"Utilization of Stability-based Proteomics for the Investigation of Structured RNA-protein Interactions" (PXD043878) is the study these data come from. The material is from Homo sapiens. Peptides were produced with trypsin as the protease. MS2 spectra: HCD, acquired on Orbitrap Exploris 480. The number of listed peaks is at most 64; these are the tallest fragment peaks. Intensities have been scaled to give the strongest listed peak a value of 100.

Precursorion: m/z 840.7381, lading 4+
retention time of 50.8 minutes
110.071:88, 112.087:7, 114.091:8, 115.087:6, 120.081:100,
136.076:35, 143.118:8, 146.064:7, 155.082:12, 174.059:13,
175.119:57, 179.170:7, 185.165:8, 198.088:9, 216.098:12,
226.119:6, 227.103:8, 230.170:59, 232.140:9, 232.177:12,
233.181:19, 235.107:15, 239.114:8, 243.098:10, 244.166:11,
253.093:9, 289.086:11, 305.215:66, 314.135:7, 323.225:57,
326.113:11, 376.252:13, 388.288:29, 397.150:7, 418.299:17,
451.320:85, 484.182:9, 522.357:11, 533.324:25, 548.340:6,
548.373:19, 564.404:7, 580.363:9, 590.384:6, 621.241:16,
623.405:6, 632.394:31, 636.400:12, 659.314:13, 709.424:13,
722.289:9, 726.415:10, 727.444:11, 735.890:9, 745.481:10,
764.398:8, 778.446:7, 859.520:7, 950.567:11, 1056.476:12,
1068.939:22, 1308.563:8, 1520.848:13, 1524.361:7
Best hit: (tmtpro)-LTMQVSSLQREPFTIAQGK(tmtpro)GQK(tmtpro)
Conf.: 60%
Also possible: n/a
Assignments: [(120.08, "imm(F)"), (451.32, "y1"), (305.22, "cleaved tag"), (418.30, "b1"), (636.40, "y3"), (859.52, "b5-H2O"), (778.45, "b4"), (112.09, "imm(R-NH3)")]